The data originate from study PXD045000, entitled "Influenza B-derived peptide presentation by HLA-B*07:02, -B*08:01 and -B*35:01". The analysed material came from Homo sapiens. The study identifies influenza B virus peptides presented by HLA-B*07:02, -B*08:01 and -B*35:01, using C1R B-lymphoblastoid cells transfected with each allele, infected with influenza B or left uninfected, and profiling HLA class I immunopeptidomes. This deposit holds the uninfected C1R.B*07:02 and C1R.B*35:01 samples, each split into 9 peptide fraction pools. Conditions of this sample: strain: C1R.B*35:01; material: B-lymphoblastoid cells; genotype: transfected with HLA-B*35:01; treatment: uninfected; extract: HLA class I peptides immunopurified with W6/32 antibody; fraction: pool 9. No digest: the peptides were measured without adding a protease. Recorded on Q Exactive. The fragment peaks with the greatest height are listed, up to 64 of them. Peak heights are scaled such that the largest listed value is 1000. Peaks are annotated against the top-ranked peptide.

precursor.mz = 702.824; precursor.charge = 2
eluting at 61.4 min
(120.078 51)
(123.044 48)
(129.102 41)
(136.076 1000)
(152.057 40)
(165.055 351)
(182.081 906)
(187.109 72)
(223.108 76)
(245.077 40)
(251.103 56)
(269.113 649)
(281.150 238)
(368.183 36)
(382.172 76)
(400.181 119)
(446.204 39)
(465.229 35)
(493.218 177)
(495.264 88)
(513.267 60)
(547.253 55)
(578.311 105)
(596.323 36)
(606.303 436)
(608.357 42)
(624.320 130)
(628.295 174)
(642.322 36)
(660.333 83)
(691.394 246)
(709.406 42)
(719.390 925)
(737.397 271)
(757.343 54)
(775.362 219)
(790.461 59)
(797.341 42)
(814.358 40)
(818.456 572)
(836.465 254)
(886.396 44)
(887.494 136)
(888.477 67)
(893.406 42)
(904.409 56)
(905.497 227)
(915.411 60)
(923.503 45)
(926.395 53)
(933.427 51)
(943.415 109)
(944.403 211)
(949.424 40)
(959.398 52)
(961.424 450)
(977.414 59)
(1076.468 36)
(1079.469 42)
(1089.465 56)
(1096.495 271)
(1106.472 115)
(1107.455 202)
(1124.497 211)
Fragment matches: y1 +Y 182.08; y2 +V 281.15; b4 446.20; b5 +T 547.25; b6 +I 660.33; b7 +D 775.36; b8 +E 904.41; b9 +G 961.42; b10 +Y 1124.50; b6-H2O 642.32; b7-H2O 757.34; b8-H2O 886.40; b9-H2O 943.42; b9-NH3 944.40; b10-H2O 1106.47; b10-NH3 1107.46; a9 933.43; a10 1096.50; PSNT internal 400.18; PSNTI internal 513.27; PSNTID internal 628.30; immonium F 120.08; immonium Y 136.08
Suggested sequence: FPSNTIDEGYVY
Confidence in the match: 99%
Could also be: nothing close
Mods: none | Formula: C65H89N13O22 | Calculated mass: 1403.6245 Da | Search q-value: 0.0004 | Protein: Inositol polyphosphate multikinase (IPMK, Q8NFU5) | Residues: 390-401 | Organism: Homo sapiens | Residues whose order the peaks leave open: F1-N4